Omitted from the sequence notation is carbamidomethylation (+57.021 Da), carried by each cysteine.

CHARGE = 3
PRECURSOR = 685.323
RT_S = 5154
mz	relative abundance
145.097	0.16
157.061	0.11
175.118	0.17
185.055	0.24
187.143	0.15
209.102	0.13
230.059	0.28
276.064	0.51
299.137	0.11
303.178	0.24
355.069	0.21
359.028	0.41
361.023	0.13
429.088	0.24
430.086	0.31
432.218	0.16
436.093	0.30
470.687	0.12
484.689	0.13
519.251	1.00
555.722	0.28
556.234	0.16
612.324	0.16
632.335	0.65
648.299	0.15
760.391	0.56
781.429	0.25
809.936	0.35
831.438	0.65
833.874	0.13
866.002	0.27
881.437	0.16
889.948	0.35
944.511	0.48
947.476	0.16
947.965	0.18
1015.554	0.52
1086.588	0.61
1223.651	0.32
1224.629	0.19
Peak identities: 519.251 -> y5 | 632.335 -> y6 | 831.438 -> y8 | 1086.588 -> y11 | 760.391 -> y7 | 1015.554 -> y10 | 276.064 -> b2 | 944.511 -> y9 | 809.936 -> y16^2 | 889.948 -> y17^2 | 1223.651 -> y12 | 436.093 -> b3 | 555.722 -> b10^2 | 781.429 -> y15^2 | 303.178 -> y3 | 175.118 -> y1 | 947.476 -> y18^2 | 432.218 -> y4 | 612.324 -> y12^2 | 881.437 -> y17-NH3^2 | 484.689 -> b8^2 | 209.102 -> internal-HA
Candidate sequences:
1. CDCGPQLHAALAQISEAGR	very strong
Chemical formula: C83H136N28O29S2; Calculated monoisotopic mass: 2052.9469 Da; Explained intensity: 70%; Cleavages seen: 15 of 18; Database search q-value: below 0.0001; From protein: Riboflavin biosynthesis protein RibBA (ribBA, A0ABM5LY42); Location: 267-285; Taxon: Bacillus atrophaeus

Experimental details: Organism of origin: Bacillus atrophaeus ATCC 9372. Conditions of this sample: strain: ATCC 9372; material: spores; extract: SDS-PAGE single band, trypsin digest. Protease: trypsin. These spectra were measured on Q Exactive HF.